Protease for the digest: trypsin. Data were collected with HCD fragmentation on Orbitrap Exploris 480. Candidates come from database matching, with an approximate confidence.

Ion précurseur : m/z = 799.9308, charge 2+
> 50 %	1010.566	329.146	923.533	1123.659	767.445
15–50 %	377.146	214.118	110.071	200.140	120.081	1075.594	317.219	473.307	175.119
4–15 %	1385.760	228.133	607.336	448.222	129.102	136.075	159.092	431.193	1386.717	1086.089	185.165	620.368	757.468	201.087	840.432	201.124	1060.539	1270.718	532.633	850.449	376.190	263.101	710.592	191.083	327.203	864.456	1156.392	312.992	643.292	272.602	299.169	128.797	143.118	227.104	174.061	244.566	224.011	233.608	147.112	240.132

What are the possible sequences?
VNDFLSGVFFGVGIK (confident)

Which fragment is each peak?
imm F 120.081
y1-H2O 129.102
y1 147.112
int(LS) 201.124
b2 214.118
int(DF) 263.101
y3 317.219
int(GVGI) 327.203
b3 329.146
int(NDF) 377.146
y5 473.307
y7 767.445
y9 923.533
y10 1010.566
y11 1123.659
y12 1270.718